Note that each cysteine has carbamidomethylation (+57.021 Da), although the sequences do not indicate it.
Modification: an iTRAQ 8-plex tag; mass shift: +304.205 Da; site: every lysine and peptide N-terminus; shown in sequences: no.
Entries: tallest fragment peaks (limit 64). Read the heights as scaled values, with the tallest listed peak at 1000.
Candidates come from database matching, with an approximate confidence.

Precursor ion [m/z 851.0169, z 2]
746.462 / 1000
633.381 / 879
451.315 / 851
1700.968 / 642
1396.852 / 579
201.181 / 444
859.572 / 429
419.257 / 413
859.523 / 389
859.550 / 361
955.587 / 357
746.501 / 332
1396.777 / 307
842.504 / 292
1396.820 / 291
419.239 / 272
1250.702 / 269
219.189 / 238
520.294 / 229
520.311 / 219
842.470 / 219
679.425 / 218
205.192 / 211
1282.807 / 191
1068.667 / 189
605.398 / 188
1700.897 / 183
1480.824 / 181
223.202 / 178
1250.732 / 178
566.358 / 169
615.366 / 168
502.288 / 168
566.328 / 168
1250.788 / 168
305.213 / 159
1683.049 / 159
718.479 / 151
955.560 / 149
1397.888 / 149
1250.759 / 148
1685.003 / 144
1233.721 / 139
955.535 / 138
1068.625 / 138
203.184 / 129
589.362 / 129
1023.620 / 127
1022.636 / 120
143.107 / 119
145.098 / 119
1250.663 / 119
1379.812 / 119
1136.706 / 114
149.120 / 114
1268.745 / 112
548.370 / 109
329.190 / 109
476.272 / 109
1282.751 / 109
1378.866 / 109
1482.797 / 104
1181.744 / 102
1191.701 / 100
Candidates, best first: {"NTLIIYLDK": "99%"}
Elemental formula: C65[13C]14H133N17[15N]2O21; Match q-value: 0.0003
Marked peaks: y1 451.315, y3 679.425, y4 842.504, y5 955.587, y6 1068.667, y7 1181.744, y8 1282.807, b1 419.257, b2 520.311, b3 633.381, b4 746.462, b5 859.550, b6 1022.636, b8 1250.732, b2-H2O 502.288, b3-H2O 615.366, b8-NH3 1233.721, a3 605.398, a4 718.479, whole tag 305.213

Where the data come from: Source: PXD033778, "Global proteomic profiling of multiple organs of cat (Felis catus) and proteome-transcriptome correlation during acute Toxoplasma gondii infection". Origin (species): Felis catus. Recorded for this sample: time: 7 days post-infection. Digest: trypsin. What were the spectra measured on? TripleTOF 5600.